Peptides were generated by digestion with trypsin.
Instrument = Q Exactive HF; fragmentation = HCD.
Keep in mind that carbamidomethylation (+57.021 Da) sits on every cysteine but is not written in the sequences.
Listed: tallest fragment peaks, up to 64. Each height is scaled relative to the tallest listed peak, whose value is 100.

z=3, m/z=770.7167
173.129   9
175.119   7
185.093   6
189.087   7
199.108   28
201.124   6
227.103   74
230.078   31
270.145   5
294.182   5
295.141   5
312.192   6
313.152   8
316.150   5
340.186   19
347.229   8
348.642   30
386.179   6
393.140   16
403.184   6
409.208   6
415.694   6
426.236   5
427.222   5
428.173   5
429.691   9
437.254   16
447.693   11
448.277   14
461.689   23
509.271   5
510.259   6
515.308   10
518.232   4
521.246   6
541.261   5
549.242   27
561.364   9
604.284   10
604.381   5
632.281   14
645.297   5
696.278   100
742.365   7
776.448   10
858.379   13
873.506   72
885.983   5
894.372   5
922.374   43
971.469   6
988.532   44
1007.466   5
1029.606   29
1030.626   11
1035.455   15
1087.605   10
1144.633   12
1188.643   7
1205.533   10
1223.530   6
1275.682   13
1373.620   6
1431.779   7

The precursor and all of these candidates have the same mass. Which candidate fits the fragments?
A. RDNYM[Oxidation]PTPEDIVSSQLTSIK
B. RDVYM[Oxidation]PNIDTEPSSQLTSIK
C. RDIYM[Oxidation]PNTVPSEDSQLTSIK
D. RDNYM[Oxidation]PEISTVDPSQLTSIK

Option D, RDNYM[Oxidation]PEISTVDPSQLTSIK. Matching b and y ions: 10 for A, 4 for B, 5 for C and 19 for D.

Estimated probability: 99%
Marked peaks:
347.23 → y3
448.28 → y4
561.36 → y5
776.45 → y7
873.51 → y8
437.25 → y8(2+)
988.53 → y9
1087.61 → y10
1188.64 → y11
1275.68 → y12
386.18 → b3
549.24 → b4
696.28 → b5
348.64 → b5(2+)
922.37 → b7
461.69 → b7(2+)
1035.46 → b8
518.23 → b8(2+)
1223.53 → b10
632.28 → b5-64
858.38 → b7-64
1205.53 → b10-18
521.25 → a4
1007.47 → a8
173.13 → IS-28 internal
185.09 → PS internal
189.09 → ST internal
199.11 → PE-28 internal
201.12 → IS internal
227.10 → PE internal
230.08 → DN internal
295.14 → PSQ-18 internal
313.15 → PSQ internal
316.15 → TVD internal
340.19 → PEI internal
393.14 → DNY internal
403.18 → STVD internal
426.24 → PSQL internal
427.22 → PEIS internal